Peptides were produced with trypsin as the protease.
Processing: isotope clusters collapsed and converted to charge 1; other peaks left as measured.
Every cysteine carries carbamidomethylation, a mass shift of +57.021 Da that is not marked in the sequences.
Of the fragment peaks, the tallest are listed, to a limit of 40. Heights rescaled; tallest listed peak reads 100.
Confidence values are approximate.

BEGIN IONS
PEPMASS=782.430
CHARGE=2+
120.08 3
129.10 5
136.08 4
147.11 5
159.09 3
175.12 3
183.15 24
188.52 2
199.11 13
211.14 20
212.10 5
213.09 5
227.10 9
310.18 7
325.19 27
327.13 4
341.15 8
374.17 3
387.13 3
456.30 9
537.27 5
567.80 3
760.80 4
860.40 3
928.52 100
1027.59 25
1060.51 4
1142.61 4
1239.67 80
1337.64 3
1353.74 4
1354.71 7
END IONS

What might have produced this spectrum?
PLNPDVPEFVPLAR
Confidence: high, 99%

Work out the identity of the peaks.
immonium F 120.08, y1 175.12, a2 183.15, int PE-CO 199.11, b2 211.14, int NP 212.10, int PD 213.09, int PE 227.10, b3 325.19, int NPD 327.13, int PEF 374.17, y4 456.30, b5 537.27, y8 928.52, y9 1027.59, y10 1142.61, y11 1239.67

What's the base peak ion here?
The m/z 928.52 peak is y8, meaning the last 8 residues (PEFVPLAR), charge 1+.

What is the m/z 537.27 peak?
The identity of the m/z 537.27 peak is b5: the first 5 residues (PLNPD), charge 1+.

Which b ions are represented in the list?
b2, b3 and b5.